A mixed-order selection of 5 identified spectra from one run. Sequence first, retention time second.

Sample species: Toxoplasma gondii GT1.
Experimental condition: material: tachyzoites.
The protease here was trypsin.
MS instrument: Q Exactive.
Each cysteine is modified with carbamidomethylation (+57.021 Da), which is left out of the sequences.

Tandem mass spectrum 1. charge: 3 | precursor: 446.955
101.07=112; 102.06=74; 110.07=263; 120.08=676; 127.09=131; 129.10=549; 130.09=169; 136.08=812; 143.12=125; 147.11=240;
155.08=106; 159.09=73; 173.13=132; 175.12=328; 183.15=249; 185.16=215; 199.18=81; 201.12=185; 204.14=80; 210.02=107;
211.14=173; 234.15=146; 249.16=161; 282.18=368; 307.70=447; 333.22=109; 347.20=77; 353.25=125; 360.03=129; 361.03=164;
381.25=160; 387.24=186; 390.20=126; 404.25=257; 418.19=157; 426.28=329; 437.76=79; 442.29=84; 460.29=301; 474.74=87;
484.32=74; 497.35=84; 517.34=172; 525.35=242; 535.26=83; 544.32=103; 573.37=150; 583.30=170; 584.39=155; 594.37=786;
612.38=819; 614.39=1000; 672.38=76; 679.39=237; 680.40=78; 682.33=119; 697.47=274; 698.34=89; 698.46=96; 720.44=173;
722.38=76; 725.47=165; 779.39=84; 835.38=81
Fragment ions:
* 120.08 = b2-17(2+)
* 129.10 = y1-18
* 130.09 = y1-17
* 147.11 = y1
* 173.13 = internal SI-28
* 183.15 = internal IP-28
* 201.12 = internal SI
* 211.14 = internal IP
* 234.15 = y2
* 282.18 = internal PLA
* 307.70 = y6(2+)
* 333.22 = y3
* 381.25 = internal PLAV
* 404.25 = y4
* 426.28 = b4
* 497.35 = a5
* 517.34 = y5
* 525.35 = b5
* 584.39 = a6
* 594.37 = b6-18
* 612.38 = b6
* 614.39 = y6
* 697.47 = a7
* 725.47 = b7
Interpretation: RVVAVSIPLAVSK, very strong
RT (min): 33.0

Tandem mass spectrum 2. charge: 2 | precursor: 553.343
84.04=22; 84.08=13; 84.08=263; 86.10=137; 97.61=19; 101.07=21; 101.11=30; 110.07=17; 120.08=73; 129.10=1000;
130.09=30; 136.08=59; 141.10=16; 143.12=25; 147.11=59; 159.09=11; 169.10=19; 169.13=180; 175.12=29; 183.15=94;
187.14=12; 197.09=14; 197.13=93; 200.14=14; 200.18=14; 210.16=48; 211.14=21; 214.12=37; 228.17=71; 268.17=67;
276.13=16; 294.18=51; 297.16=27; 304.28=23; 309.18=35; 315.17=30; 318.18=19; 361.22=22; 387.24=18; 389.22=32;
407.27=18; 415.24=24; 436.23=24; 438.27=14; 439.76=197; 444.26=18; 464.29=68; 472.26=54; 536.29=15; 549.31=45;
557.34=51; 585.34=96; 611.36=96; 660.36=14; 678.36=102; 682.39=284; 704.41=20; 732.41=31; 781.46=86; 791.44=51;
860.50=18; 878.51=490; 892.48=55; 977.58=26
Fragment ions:
* 84.08 = immonium K-17
* 86.10 = immonium L/I
* 101.11 = a1
* 120.08 = immonium F
* 129.10 = y1-18
* 130.09 = y1-17
* 147.11 = y1
* 200.18 = a2
* 210.16 = b2-18
* 211.14 = b2-17
* 228.17 = b2
* 268.17 = internal PVA
* 276.13 = internal AFG
* 294.18 = y2
* 318.18 = internal VAF
* 389.22 = internal AFGL
* 407.27 = y3
* 415.24 = internal PVAF
* 439.76 = y8(2+)
* 464.29 = y4
* 472.26 = internal PVAFG
* 585.34 = internal PVAFGL
* 611.36 = y5
* 682.39 = y6
* 781.46 = y7
* 878.51 = y8
* 977.58 = y9
Interpretation: KVPVAFGLFK, very strong
RT (min): 36.5

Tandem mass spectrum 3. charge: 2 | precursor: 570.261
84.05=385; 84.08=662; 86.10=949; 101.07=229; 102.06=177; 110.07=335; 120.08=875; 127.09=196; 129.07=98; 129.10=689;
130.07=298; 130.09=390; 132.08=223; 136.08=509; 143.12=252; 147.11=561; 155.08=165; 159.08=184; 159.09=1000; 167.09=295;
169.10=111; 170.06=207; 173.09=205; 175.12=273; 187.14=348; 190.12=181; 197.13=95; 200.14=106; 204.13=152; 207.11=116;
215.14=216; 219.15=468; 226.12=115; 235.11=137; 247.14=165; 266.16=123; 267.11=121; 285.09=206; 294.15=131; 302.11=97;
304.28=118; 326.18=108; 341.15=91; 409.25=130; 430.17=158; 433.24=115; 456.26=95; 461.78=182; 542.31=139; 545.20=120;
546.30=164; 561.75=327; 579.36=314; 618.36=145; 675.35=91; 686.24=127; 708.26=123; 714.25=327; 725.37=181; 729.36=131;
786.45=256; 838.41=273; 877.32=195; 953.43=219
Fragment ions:
* 84.05 = immonium E-18
* 84.08 = immonium K-17
* 102.06 = immonium E
* 110.07 = immonium H
* 129.10 = y1-18
* 130.09 = y1-17
* 136.08 = immonium Y
* 147.11 = y1
* 159.09 = immonium W
* 302.11 = b2
* 409.25 = y3
* 430.17 = internal YEH
* 545.20 = internal DYEH
* 546.30 = y4
* 561.75 = p-17(2+)
* 675.35 = y5
* 838.41 = y6
* 953.43 = y7
Interpretation: WDYEHYVK, very strong
RT (min): 29.4

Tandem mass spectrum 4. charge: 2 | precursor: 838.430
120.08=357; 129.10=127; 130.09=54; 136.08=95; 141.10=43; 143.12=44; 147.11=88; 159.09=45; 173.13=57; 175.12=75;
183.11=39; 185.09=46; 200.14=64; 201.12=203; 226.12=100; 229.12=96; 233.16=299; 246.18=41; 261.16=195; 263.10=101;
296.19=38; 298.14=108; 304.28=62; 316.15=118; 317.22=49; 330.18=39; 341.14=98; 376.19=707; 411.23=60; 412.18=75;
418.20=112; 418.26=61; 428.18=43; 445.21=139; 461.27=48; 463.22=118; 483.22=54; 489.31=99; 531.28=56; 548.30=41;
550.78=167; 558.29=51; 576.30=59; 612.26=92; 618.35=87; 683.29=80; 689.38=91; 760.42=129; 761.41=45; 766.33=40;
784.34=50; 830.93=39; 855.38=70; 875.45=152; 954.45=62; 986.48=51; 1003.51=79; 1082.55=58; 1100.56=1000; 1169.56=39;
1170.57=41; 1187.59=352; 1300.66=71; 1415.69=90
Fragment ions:
* 120.08 = immonium F
* 129.10 = y1-18
* 130.09 = y1-17
* 147.11 = y1
* 173.13 = internal LS-28
* 183.11 = internal LS-18
* 185.09 = internal SP
* 201.12 = internal LS
* 226.12 = internal PQ
* 229.12 = internal DL
* 233.16 = a2
* 246.18 = y2
* 261.16 = b2
* 263.10 = internal FD
* 298.14 = internal DLS-18
* 316.15 = internal DLS
* 317.22 = y3
* 341.14 = internal PQD
* 376.19 = b3
* 412.18 = internal PQDA
* 418.26 = y4
* 428.18 = internal SPQD
* 463.22 = internal FDLS
* 483.22 = internal PQDAA
* 489.31 = y5
* 548.30 = a5
* 550.78 = y11(2+)
* 558.29 = b5-18
* 576.30 = b5
* 612.26 = internal PQDAAE
* 618.35 = y6
* 689.38 = y7
* 760.42 = y8
* 875.45 = y9
* 986.48 = y10-17
* 1003.51 = y10
* 1082.55 = y11-18
* 1100.56 = y11
* 1170.57 = y12-17
* 1187.59 = y12
* 1300.66 = y13
* 1415.69 = y14
Interpretation: LFDLSPQDAAEATAVK, very strong
RT (min): 42.4

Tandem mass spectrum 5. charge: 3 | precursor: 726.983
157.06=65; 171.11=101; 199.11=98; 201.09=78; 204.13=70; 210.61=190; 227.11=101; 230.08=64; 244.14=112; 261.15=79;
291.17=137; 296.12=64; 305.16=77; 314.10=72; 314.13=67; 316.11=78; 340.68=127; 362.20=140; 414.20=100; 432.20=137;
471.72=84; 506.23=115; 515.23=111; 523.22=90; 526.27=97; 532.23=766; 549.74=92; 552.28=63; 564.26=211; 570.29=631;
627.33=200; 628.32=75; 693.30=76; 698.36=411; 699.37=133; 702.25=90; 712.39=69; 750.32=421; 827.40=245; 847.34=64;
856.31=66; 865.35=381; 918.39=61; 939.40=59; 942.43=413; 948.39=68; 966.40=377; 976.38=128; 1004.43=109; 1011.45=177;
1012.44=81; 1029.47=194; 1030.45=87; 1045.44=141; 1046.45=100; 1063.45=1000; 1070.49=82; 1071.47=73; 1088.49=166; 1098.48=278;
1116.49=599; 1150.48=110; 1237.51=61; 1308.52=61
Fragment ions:
* 171.11 = internal PT-28
* 199.11 = internal PT
* 201.09 = internal AE
* 204.13 = y2
* 227.11 = b2-17
* 244.14 = b2
* 291.17 = y3
* 296.12 = internal PTD-18
* 305.16 = b6-18(2+)
* 314.13 = internal PTD
* 316.11 = internal AED
* 340.68 = b7-18(2+)
* 362.20 = y4
* 414.20 = b8(2+)
* 471.72 = b9(2+)
* 506.23 = b10-18(2+)
* 515.23 = b10(2+)
* 523.22 = y11-18(2+)
* 526.27 = b5
* 532.23 = y11(2+)
* 549.74 = b11-18(2+)
* 564.26 = y6
* 627.33 = b6
* 693.30 = y7
* 698.36 = b7
* 750.32 = y8
* 827.40 = b8
* 847.34 = y9-18
* 865.35 = y9
* 942.43 = b9
* 948.39 = y10-18
* 966.40 = y10
* 1011.45 = b10-18
* 1012.44 = b10-17
* 1029.47 = b10
* 1045.44 = y11-18
* 1046.45 = y21(2+)
* 1063.45 = y11
* 1088.49 = a11
* 1098.48 = b11-18
* 1116.49 = b11
* 1150.48 = y12
* 1237.51 = y13
Interpretation: SRPNATAEDSSPTDGESDASGK, very strong
RT (min): 15.2